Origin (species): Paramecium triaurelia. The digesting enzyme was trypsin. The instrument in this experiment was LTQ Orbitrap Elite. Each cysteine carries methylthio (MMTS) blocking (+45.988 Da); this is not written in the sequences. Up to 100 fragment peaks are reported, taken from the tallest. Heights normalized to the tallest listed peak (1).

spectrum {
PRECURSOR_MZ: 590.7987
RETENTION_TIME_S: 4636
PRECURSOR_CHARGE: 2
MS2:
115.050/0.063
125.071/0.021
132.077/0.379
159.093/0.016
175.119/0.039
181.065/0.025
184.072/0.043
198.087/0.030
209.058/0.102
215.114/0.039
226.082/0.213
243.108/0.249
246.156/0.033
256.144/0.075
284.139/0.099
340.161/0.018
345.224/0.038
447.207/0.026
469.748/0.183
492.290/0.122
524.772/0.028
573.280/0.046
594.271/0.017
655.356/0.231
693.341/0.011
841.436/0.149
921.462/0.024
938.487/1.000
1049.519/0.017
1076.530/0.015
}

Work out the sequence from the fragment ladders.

Taking the precursor at m/z 590.7987 with its charge of 2+, we get a neutral mass of 1179.583 Da.

Start at 19.018 (water plus a proton) and follow the y series from the C-terminus:
y1 175.119: +156.101 = R
y2 246.156: +71.037 = A
y3 345.224: +99.068 = V
y4 492.290: +147.066 = F
y5 655.356: +163.066 = Y
y6 841.436: +186.080 = W
y7 938.487: +97.051 = P
The last y ion falls 242.10 short of MH+, which corresponds to a gap that fits N + Q (order open)

b series, read from the N-terminus, starting from a proton (1.007):
b2 243.108: +242.101 = a gap that fits N + Q (order open)
b3 340.161: +97.053 = P

From these steps alone: [gap 242.101]PWYFVAR.

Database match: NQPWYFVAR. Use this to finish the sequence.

NQ weighs 242.102, for the gap of 242.101.
Whole peptide: calculated 1179.583 Da, measured 1179.583.

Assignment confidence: confident
Peaks accounted for: 175.119 = y(1); 246.156 = y(2); 345.224 = y(3); 492.290 = y(4); 655.356 = y(5); 841.436 = y(6); 938.487 = y(7); 469.748 = y(7)^2; 243.108 = b(2); 340.161 = b(3); 921.462 = y(7)-NH3; 1049.519 = y(8)-NH3; 226.082 = b(2)-NH3; 215.114 = a(2); 256.144 = PW-CO internal; 284.139 = PW internal; 594.271 = PWYF internal; 693.341 = PWYFV internal; 159.093 = imm. W